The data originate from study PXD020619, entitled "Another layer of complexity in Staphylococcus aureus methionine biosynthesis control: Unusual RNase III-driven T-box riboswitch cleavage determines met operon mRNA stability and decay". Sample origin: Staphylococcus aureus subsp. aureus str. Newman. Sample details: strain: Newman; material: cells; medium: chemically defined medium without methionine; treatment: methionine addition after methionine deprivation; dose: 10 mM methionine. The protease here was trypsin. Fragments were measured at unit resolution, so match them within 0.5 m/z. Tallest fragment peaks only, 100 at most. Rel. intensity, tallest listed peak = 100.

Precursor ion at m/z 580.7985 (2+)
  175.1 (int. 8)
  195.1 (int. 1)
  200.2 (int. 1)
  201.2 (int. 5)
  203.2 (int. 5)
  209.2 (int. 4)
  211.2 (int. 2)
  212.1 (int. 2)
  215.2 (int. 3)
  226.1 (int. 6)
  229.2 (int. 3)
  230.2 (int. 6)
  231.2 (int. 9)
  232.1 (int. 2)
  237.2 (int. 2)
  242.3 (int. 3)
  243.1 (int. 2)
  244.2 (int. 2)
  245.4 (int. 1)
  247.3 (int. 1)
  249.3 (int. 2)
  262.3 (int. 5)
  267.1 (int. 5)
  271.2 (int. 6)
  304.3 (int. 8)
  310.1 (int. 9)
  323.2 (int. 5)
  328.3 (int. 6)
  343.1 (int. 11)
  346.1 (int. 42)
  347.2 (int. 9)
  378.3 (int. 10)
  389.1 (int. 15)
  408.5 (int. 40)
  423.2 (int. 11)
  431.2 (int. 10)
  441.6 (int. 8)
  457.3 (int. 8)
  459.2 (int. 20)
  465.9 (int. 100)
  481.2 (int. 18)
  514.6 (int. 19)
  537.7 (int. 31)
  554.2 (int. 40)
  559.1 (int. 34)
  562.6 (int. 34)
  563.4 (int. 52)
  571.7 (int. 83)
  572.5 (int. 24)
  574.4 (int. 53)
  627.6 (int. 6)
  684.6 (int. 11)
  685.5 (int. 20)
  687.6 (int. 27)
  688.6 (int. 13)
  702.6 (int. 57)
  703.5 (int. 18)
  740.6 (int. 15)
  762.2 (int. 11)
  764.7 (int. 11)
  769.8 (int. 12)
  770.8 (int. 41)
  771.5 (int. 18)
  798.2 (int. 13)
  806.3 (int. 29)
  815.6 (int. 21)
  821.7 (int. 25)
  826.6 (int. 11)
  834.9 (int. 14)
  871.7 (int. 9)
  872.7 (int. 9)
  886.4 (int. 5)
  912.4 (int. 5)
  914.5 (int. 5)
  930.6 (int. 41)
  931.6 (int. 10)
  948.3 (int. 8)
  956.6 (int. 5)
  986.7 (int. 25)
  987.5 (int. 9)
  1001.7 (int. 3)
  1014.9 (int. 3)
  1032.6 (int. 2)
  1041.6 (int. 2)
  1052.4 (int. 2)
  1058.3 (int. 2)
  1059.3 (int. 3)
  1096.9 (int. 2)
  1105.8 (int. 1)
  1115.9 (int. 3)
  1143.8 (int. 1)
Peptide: TEDIQGKVDR
Certainty: near certain
Alternative assignments: none
Molecular formula: C47H81N15O19
Monoisotopic mass: 1159.5833 Da
Precursor error: -0.7 ppm
Intensity explained: 46%
Cleavages seen: 7 of 9
Observed mass: 1159.582 Da
Peptide ends: one end was not made by the enzyme
Order not fixed by the main ion series: T1-E2, G6-K7
Labelled peaks: 465.9 [y8++] | 571.7 [p-H2O++] | 702.6 [y6] | 574.4 [y5] | 346.1 [b3] | 930.6 [y8] | 408.5 [y7++] | 986.7 [b9] | 815.6 [y7] | 685.5 [y6-NH3] | 459.2 [b4] | 703.5 [y6 iso1] | 389.1 [y3] | 684.6 [y6-H2O] | 931.6 [y8 iso1] | 871.7 [b8] | 231.2 [b2] | 987.5 [b9 iso1] | 175.1 [y1] | 627.6 [b6-NH3] | 328.3 [b3-H2O] | 203.2 [a2]